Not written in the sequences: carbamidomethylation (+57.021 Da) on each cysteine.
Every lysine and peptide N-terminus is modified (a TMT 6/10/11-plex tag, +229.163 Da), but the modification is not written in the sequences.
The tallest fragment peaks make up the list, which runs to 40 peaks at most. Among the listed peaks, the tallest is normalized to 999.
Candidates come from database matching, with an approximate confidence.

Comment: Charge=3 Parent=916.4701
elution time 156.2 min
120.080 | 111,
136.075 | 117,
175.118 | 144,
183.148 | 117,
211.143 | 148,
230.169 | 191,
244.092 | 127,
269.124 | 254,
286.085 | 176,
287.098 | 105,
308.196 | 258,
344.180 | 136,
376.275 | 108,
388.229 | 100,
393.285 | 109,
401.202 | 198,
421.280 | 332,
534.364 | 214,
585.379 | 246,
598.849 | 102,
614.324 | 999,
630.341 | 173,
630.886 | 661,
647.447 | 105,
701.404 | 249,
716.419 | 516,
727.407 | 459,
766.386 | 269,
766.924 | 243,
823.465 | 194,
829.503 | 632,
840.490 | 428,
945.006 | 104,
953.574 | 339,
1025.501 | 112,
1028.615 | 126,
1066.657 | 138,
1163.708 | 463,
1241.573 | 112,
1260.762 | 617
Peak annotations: 175.12 y(1), 766.39 y(6), 1025.50 y(9), 1241.57 y(11), 585.38 b(3), 716.42 b(4), 829.50 b(5), 269.12 internal-PGN, 120.08 immonium F, 136.08 immonium Y, 230.17 whole tag
Leading candidate: EILMIPGNVFYTDTSAPSPYFR (very likely, 90%)
Modified residues: only the fixed ones
Elemental formula: C125[13C]4H192N27[15N]O36S
Calculated mass: 2746.3879 Da
Precursor mass error: +0.2 ppm
From protein: Aminotransferase class I/classII large domain-containing protein (AADAT, A0ABI7WUK7)
Position in protein: 378-399
Taxon: Felis catus

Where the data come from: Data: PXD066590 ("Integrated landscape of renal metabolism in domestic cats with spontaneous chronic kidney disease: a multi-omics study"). In terms of species, the sample is from Felis catus. Conditions of this sample: material: kidney cortex. Proteins were proteolysed with trypsin. Acquired on Orbitrap Fusion Lumos.